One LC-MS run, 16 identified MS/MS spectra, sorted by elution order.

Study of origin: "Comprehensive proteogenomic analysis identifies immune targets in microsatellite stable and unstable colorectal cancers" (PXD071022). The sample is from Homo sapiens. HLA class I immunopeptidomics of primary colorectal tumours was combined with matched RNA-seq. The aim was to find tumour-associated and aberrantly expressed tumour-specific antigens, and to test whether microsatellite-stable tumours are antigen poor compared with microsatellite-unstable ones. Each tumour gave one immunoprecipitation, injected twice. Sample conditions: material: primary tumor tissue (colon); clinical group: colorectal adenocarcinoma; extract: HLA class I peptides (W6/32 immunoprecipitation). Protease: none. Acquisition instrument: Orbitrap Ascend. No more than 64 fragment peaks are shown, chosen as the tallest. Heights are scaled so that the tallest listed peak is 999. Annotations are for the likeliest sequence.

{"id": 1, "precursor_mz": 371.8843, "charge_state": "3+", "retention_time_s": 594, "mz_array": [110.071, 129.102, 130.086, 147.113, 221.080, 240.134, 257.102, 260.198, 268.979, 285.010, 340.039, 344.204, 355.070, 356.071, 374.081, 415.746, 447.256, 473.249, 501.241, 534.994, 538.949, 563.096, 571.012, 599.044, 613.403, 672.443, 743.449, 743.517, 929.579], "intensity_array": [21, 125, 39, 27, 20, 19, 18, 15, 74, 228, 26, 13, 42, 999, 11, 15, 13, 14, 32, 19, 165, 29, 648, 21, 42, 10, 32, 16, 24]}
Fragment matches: 129.10 y1-H2O; 613.40 y5; 130.09 y1-NH3; 501.24 b4; 147.11 y1; 260.20 y2; 473.25 a4; 344.20 a3
Possible sequences:
* RTNEPQKLK - 90%
Mods: none
Error: +0.8 ppm
Intensity explained: 11%
Bond coverage: 3 of 8
Order taken from the database: R1-E4, P5-K7

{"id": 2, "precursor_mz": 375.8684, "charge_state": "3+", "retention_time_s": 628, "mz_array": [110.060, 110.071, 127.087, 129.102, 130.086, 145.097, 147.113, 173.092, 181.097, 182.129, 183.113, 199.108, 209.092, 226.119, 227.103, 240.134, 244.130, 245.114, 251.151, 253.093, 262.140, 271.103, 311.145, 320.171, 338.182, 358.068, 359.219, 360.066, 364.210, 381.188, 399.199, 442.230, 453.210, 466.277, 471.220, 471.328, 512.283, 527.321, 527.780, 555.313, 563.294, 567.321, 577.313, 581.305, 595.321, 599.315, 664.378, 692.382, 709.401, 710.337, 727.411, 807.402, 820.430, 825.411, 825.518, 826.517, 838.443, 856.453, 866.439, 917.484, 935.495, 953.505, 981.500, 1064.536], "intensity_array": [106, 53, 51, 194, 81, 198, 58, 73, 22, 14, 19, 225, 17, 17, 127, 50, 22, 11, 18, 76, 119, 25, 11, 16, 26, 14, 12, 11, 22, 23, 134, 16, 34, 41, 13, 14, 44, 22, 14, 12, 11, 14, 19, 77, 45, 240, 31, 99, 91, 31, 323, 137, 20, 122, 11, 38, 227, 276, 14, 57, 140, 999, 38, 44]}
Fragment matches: 953.51 y8; 856.45 y7; 599.32 y5; 838.44 y7-H2O; 199.11 internal TP; 145.10 a2; 129.10 y1-H2O; 935.50 y8-H2O; 399.20 y3; 227.10 internal PE; 262.14 y2; 130.09 y1-NH3; 581.31 y5-H2O; 253.09 internal HD; 173.09 b2; 147.11 y1; 110.07 imm. H; 512.28 y4; 466.28 internal KSLH; 453.21 internal SLHD; 338.18 internal SLH; 381.19 y3-H2O; 181.10 internal TP-H2O; 244.13 y2-H2O; 251.15 internal LH; 209.09 internal PE-H2O; 320.17 internal SLH-H2O; 442.23 internal PEKS; 527.78 y9²⁺; 555.31 internal PEKSL; 245.11 y2-NH3
Possible sequences:
* ATPEKSLHDK - 99%
Mods: none
Error: +0.7 ppm
Intensity explained: 70%
Bond coverage: 8 of 9
Order taken from the database: E4-K5

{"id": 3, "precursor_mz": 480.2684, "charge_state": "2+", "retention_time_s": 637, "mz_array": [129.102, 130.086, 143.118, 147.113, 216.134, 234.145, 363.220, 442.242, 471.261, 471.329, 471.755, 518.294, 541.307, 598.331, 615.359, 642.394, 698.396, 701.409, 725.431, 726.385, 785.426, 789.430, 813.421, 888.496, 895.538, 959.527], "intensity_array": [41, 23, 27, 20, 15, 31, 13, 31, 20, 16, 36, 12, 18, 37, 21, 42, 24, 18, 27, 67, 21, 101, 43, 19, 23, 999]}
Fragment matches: 959.53 parent; 726.39 b7; 813.42 b8; 129.10 y1-H2O; 598.33 b6; 471.76 parent-NH3²⁺; 234.15 y2; 442.24 b4; 698.40 a7; 130.09 y1-NH3; 785.43 a8; 147.11 y1; 471.26 parent-H2O²⁺; 541.31 b5; 216.13 y2-H2O; 518.29 y5
Possible sequences:
* RVGEVGQSK - 99%
Mods: none
Error: +2.8 ppm
Intensity explained: 83%
Bond coverage: 5 of 8
Order taken from the database: R1-E4

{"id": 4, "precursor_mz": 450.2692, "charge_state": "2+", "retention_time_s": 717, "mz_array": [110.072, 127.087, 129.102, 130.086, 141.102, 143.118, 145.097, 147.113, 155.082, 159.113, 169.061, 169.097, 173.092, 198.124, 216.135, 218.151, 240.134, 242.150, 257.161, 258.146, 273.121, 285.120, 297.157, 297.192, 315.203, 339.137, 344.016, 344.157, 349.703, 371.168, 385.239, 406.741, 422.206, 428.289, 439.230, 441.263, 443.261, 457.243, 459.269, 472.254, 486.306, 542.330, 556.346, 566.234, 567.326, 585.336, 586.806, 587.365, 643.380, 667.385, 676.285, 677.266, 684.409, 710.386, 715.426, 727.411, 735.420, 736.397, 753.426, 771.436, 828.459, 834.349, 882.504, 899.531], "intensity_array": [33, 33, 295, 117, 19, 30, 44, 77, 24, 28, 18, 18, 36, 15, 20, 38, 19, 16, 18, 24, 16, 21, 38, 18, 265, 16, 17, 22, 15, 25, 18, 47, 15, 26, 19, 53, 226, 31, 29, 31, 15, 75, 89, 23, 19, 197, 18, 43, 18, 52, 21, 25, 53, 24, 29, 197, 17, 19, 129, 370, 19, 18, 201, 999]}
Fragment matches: 899.53 parent; 771.44 y8; 129.10 y1-H2O; 315.20 y3; 585.34 b6; 753.43 b8; 130.09 y1-NH3; 556.35 y6; 147.11 y1; 441.26 parent-H2O²⁺; 684.41 y7; 667.39 y7-NH3; 218.15 y2; 472.25 b5; 428.29 y4; 344.16 internal SQGA; 216.14 b2; 567.33 b6-H2O; 736.40 b8-NH3; 297.19 y3-H2O; 735.42 b8-H2O; 242.15 internal GAL; 273.12 internal SQG; 198.12 b2-H2O
Possible sequences:
* KSQGALPAK - 99%
Mods: none
Error: +0.3 ppm
Intensity explained: 65%
Bond coverage: 7 of 8
Order taken from the database: G4-A5

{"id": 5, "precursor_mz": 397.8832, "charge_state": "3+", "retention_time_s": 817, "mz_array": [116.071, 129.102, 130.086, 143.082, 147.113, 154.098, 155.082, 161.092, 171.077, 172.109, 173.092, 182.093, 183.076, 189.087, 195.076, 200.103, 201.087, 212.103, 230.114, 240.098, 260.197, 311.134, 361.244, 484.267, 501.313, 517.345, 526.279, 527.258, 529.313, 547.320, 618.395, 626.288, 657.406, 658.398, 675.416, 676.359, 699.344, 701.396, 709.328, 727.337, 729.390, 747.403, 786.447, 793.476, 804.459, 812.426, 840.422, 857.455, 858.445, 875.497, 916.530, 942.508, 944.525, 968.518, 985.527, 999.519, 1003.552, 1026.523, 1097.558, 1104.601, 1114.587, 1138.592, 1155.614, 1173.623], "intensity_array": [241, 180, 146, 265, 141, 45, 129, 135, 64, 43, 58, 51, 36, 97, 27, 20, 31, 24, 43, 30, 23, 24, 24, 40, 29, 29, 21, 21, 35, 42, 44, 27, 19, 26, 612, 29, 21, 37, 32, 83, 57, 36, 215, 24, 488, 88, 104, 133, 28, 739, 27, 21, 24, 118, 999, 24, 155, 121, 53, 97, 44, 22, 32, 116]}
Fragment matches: 875.50 y8; 675.42 y6; 804.46 y7; 786.45 y7-H2O; 129.10 y1-H2O; 1003.55 y9; 130.09 y1-NH3; 147.11 y1; 161.09 a2; 189.09 b2; 1104.60 y10; 171.08 b2-H2O; 173.09 internal AE-CO; 618.40 y5; 230.11 internal TQ; 172.11 internal QA-CO; 183.08 internal AE-H2O; 201.09 internal AE; 517.35 y4; 212.10 internal TQ-H2O; 361.24 y3; 260.20 y2; 200.10 internal QA; 657.41 y6-H2O
Possible sequences:
* STQAEGTRTLK - 99%
Mods: none
Error: +1.9 ppm
Intensity explained: 51%
Bond coverage: 10 of 10
Order taken from the database: none

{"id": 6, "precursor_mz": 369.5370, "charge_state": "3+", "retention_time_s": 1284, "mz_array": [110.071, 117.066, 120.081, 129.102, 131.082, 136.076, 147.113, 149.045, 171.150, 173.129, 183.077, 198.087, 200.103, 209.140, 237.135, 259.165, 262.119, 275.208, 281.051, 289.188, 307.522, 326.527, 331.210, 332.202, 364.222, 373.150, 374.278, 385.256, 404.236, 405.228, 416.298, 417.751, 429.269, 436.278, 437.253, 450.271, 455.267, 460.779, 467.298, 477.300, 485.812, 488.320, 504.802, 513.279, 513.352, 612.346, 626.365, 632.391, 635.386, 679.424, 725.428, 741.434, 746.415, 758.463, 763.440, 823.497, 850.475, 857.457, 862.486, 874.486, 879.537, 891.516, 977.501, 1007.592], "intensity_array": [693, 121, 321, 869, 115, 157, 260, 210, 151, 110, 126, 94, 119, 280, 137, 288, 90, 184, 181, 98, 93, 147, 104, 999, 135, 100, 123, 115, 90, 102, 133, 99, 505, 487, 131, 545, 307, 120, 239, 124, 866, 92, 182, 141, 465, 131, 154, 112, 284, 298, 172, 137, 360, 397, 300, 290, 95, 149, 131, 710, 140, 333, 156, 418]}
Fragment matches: 129.10 y1-H2O; 874.49 y7-NH3; 746.42 y6-NH3; 891.52 y7; 120.08 imm. F; 763.44 y6; 635.39 y5; 147.11 y1; 275.21 y2; 374.28 y3; 117.07 a2; 198.09 b3-H2O; 488.32 y4
Possible sequences:
* GSAQQFNVKK - 99%
Mods: none
Error: +1.0 ppm
Intensity explained: 26%
Bond coverage: 7 of 9
Order taken from the database: G1-A3

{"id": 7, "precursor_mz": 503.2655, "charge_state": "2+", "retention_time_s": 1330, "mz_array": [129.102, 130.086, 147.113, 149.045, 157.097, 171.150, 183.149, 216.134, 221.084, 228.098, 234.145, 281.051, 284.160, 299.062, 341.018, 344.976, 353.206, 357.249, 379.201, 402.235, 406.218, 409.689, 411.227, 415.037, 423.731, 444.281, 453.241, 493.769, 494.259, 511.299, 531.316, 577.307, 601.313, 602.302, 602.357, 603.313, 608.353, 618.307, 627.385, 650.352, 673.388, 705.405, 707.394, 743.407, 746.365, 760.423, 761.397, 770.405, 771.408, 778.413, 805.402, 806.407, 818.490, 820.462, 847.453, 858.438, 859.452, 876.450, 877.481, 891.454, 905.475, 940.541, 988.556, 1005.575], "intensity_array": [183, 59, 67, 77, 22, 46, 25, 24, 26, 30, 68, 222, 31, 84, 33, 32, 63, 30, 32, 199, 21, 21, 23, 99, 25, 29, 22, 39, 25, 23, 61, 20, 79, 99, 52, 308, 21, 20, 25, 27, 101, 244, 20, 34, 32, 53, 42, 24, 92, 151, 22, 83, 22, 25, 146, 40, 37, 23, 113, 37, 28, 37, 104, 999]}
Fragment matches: 129.10 y1-H2O; 847.45 y9; 673.39 y7; 147.11 y1; 531.32 y5; 130.09 y1-NH3; 760.42 y8; 602.36 y6; 228.10 b3-H2O; 357.25 y3; 444.28 y4; 494.26 parent-H2O²⁺
Possible sequences:
* GTSSAASSPLK - 90%
Mods: none
Error: +2.6 ppm
Intensity explained: 17%
Bond coverage: 8 of 10
Order taken from the database: G1-T2, P9-L10
Looks chimeric with: KVQTAVTMK (2+, m/z 503.29): 379.20 y3; 627.39 b6; 650.35 y6; 778.41 y7; 877.48 y8

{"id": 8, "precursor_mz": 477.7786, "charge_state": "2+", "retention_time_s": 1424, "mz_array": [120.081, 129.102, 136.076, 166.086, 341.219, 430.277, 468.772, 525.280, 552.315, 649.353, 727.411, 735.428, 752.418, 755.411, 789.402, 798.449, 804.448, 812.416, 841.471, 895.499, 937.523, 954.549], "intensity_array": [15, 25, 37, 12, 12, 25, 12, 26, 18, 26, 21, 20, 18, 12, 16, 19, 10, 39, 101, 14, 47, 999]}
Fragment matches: 954.55 parent; 525.28 b5; 430.28 y4; 727.41 y7; 798.45 y8; 752.42 b7; 468.77 parent-H2O²⁺
Possible sequences:
* RAPAEARAL - 90%
Mods: none
Error: +2.1 ppm
Intensity explained: 73%
Bond coverage: 4 of 8
Order taken from the database: P3-E5, A6-R7, A8-L9

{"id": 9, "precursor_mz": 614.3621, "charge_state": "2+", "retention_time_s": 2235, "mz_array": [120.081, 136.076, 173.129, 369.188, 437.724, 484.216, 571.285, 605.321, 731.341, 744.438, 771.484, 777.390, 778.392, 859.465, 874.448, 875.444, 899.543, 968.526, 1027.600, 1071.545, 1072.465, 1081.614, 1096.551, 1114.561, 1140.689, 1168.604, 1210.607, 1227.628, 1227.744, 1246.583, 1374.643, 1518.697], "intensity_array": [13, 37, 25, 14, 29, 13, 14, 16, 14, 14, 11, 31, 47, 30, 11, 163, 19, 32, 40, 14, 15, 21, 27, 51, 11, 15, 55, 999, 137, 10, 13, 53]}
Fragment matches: 1027.60 y8; 968.53 b8; 173.13 a2; 1081.61 b9; 899.54 y7; 771.48 y6; 1140.69 y9
Possible sequences:
* SLQQVRQQLK - 90%
Mods: none
Error: +0.1 ppm
Intensity explained: 8%
Bond coverage: 6 of 9
Order taken from the database: V5-Q8

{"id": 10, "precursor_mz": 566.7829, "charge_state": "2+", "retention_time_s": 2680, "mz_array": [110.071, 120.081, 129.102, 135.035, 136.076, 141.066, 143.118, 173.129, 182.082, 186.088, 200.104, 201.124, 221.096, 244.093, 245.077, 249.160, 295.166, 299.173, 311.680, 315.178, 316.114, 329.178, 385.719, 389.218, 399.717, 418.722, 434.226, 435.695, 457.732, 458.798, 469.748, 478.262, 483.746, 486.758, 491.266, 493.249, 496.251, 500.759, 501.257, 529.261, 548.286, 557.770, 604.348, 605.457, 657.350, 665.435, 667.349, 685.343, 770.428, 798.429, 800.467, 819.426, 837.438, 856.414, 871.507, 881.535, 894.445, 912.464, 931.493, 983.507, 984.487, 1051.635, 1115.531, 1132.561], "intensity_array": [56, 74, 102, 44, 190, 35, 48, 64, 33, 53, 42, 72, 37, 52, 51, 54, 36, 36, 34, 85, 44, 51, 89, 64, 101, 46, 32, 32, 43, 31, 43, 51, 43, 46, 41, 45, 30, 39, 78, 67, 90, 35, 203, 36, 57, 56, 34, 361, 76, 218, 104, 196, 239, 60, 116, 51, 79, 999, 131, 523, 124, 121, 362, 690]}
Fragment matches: 912.46 b7; 1132.56 parent; 983.51 b8; 685.34 b5; 798.43 b6; 136.08 imm. Y; 399.72 b6²⁺; 548.29 b4; 770.43 a6; 856.41 y7; 657.35 a5; 110.07 imm. H; 249.16 a2; 483.75 b8-NH3²⁺; 221.10 y2; 299.17 internal LNA; 557.77 parent-H2O²⁺
Possible sequences:
* YIRDHLNAM - 99%
Mods: none
Error: +1.5 ppm
Intensity explained: 51%
Bond coverage: 6 of 8
Order taken from the database: Y1-I2, R3-D4

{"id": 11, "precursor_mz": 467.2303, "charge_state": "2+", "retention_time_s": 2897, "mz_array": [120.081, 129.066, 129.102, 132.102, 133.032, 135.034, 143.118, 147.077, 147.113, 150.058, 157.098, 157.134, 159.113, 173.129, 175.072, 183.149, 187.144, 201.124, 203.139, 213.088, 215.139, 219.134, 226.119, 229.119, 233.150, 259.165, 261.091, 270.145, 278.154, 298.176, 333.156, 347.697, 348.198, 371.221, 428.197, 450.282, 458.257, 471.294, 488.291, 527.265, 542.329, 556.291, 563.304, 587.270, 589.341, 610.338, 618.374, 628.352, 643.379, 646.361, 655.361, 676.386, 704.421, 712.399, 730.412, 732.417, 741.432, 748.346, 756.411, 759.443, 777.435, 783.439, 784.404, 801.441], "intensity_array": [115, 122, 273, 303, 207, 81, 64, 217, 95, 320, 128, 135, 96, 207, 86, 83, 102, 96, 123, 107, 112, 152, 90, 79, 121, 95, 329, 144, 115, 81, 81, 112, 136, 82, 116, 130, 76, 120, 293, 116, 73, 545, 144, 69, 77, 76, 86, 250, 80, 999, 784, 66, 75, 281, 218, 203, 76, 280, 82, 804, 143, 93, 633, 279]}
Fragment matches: 655.36 b7; 784.40 b8; 556.29 b6; 261.09 y2-H2O; 150.06 y1; 428.20 internal PGAAM; 527.27 internal PGAAMV; 226.12 internal PGA; 756.41 a8
Possible sequences:
* KPGAAMVEM - 90%
Mods: none
Error: +0.1 ppm
Intensity explained: 25%
Bond coverage: 3 of 8
Order taken from the database: K1-M6

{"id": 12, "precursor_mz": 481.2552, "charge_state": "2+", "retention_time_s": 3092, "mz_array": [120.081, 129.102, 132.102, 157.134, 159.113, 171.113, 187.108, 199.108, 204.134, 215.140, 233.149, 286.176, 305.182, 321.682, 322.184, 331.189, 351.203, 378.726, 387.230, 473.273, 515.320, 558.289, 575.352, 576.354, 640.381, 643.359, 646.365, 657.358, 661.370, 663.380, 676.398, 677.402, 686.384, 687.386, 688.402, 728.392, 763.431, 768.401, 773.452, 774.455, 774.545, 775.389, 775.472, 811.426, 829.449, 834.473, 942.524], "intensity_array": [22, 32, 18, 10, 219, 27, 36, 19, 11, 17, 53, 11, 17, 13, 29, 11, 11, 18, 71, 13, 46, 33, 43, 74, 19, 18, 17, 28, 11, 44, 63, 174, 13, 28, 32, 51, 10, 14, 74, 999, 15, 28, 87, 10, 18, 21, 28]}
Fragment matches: 159.11 a2; 515.32 y5; 187.11 b2; 129.10 y1-H2O; 646.37 y6; 305.18 y3; 204.13 y2
Possible sequences:
* SVEMPLTGK - 90%
Mods: none
Error: +0.9 ppm
Intensity explained: 14%
Bond coverage: 5 of 8
Order taken from the database: S1-V2, P5-L6, G8-K9

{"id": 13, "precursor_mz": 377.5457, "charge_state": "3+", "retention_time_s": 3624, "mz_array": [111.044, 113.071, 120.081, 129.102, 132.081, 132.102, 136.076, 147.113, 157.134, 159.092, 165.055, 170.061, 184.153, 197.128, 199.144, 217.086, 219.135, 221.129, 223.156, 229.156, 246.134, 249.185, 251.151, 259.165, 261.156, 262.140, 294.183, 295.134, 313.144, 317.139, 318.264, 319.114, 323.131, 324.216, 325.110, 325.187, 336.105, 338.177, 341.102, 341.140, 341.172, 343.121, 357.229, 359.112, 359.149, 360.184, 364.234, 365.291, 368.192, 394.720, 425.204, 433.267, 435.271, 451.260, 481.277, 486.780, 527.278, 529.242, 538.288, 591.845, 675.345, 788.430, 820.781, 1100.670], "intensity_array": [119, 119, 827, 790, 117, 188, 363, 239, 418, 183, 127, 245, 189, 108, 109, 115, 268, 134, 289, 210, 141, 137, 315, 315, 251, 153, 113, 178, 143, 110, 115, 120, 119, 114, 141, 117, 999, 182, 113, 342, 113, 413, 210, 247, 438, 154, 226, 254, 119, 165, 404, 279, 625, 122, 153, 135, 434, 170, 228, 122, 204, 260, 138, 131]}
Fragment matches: 129.10 y1-H2O; 425.20 y3; 136.08 imm. Y; 788.43 y6; 147.11 y1; 538.29 y4; 675.35 y5; 338.18 y5²⁺; 394.72 y6²⁺; 262.14 y2; 486.78 y8²⁺; 451.26 y7²⁺; 325.19 b4-H2O
Possible sequences:
* GTALLHIYDK - 99%
Mods: none
Error: +1.9 ppm
Intensity explained: 22%
Bond coverage: 8 of 9
Order taken from the database: G1-T2

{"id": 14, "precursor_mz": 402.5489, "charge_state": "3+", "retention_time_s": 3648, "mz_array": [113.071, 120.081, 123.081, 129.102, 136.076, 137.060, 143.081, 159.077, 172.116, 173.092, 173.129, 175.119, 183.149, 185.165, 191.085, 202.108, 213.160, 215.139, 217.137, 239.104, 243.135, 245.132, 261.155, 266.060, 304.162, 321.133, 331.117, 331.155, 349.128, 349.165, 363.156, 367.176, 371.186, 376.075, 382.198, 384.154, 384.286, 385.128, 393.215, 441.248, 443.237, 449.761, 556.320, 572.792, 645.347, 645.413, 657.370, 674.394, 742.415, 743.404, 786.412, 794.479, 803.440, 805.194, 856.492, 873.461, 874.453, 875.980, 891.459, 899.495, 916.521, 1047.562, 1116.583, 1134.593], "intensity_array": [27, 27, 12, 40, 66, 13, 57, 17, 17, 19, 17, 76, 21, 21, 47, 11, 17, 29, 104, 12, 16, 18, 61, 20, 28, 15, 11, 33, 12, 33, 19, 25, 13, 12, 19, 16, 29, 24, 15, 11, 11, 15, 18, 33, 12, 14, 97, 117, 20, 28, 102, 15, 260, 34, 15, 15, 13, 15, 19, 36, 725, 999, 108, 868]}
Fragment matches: 1047.56 y8; 1134.59 y9; 916.52 y7; 803.44 y6; 674.39 y5; 1116.58 y9-H2O; 217.14 internal ML-CO; 786.41 y6-NH3; 657.37 y5-NH3; 175.12 y1; 899.50 y7-NH3; 215.14 internal TL; 304.16 y2; 556.32 y4-NH3; 245.13 internal ML; 159.08 b2; 243.14 internal LE; 393.22 y6-H2O²⁺; 449.76 y7-H2O²⁺; 443.24 y3-NH3
Possible sequences:
* ASMLETLRER - 99%
Mods: none
Error: +1.2 ppm
Intensity explained: 78%
Bond coverage: 7 of 9
Order taken from the database: T6-R8

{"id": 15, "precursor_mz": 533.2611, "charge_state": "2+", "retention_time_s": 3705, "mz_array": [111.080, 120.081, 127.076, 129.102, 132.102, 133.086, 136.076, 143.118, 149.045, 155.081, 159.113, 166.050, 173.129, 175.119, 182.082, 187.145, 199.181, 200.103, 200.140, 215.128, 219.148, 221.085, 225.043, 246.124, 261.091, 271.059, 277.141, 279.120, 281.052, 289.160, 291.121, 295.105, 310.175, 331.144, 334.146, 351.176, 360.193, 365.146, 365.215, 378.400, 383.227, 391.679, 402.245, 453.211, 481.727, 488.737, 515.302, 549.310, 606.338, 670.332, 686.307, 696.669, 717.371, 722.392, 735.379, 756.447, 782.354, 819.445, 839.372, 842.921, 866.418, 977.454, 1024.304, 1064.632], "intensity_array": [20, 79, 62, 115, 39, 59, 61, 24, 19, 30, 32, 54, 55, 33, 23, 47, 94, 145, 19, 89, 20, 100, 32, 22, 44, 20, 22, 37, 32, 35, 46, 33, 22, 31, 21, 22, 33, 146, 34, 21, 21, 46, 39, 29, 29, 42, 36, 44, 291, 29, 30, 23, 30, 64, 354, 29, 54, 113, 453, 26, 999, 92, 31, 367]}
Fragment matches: 866.42 y7; 735.38 y6; 606.34 y5; 200.10 b2; 977.45 y8-NH3; 120.08 imm. F; 549.31 y4; 261.09 internal ME; 488.74 y8-H2O²⁺; 402.25 y3; 289.16 y2; 175.12 y1; 331.14 b3; 717.37 y6-H2O
Possible sequences:
* AQMEGFLNR - 99%
Mods: none
Error: +0.3 ppm
Intensity explained: 44%
Bond coverage: 7 of 8
Order taken from the database: A1-Q2

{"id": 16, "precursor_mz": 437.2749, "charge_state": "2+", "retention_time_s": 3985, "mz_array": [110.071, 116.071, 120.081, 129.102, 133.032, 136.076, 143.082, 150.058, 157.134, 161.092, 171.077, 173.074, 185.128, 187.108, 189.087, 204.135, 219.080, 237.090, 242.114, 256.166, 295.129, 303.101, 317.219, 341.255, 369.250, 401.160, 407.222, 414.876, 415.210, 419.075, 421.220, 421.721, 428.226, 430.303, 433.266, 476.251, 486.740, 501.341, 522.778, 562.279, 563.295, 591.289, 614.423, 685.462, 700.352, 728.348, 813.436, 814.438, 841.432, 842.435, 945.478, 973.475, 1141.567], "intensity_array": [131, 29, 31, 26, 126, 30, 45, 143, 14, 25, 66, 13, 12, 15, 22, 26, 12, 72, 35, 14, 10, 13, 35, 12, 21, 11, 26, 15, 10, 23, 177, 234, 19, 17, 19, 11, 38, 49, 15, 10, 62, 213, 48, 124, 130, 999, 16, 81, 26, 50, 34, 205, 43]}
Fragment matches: 685.46 y7; 171.08 b2-H2O; 501.34 y5; 614.42 y6; 242.11 b3-H2O; 317.22 y3; 129.10 y1-H2O; 204.14 y2; 161.09 a2; 189.09 b2; 430.30 y4; 187.11 y2-NH3
Possible sequences:
* STALALIGK - 90%
Mods: none
Error: +2.4 ppm
Intensity explained: 13%
Bond coverage: 6 of 8
Order taken from the database: S1-T2, G8-K9
Looks chimeric with: RPSSYHIMVSM (3+, m/z 436.55): 150.06 y1; 237.09 y2; 428.23 b4; 591.29 b5; 728.35 b6; 841.43 b7